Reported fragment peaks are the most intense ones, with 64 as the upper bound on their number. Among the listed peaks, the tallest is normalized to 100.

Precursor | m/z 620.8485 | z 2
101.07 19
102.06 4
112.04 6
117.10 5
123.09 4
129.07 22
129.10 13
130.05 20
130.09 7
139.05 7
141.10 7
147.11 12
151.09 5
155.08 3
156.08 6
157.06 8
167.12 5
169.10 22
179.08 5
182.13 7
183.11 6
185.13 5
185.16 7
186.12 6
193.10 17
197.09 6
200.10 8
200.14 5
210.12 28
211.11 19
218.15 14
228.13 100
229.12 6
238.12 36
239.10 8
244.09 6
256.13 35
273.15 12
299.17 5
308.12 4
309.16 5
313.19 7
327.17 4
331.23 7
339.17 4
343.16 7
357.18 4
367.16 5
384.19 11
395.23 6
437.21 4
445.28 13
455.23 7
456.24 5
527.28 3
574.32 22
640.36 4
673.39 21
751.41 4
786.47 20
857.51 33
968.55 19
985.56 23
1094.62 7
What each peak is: y1 +K (147.11) | y2 +A (218.15) | y3 +L (331.23) | y4 +N (445.28) | y5 +E (574.32) | y6 +V (673.39) | y7 +L (786.47) | y8 +A (857.51) | y9 +Q (985.56) | b1 +[+42.0106]-N (157.06) | b2 +V (256.13) | b3 +Q (384.19) | b4 +A (455.23) | y1-18 (129.10) | y1-17 (130.09) | y2-18 (200.14) | y9-17 (968.55) | b2-18 (238.12) | b2-17 (239.10) | b3-17 (367.16) | a1 (129.07) | a2 (228.13) | int AL (185.13) | int QA (200.10) | int VE-18 (211.11) | int VE (229.12) | int EN (244.09) | int VQA (299.17) | int QAL (313.19) | int ENL-18 (339.17) | int VEN (343.16) | int ENL (357.18) | int LVEN (456.24) | Imm-Q (101.07) | Imm-E (102.06)
Putative peptide: [+42.0106]-NVQALVENLAK
Estimated probability: 85%
Alternative assignments: another sequence or form [15%]
Modifications: acetylation on the N-terminus
Elemental formula: C54H93N15O18
Monoisotopic mass: 1239.6823 Da
Precursor mass error: +0.1 ppm
Bonds covered: 10 of 10
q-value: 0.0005
Order taken from the database: none

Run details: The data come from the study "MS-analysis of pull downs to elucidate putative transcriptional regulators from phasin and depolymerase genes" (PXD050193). The sample was taken from Cupriavidus necator H16. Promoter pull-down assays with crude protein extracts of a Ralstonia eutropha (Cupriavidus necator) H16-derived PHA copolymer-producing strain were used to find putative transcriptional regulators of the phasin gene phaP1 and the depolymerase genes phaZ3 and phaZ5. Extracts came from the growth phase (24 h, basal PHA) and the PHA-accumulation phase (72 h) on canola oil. Experimental condition: strain: Re2058/pCB113 (derived from H16); material: promoter pull-down eluate from crude protein extract; medium: mineral salts medium with canola oil and urea; treatment: promoter DNA pull-down. The proteins were cleaved with trypsin. Measurements were performed with Q Exactive HF as the instrument. Charge deconvolution was applied to those fragments whose charge was readable.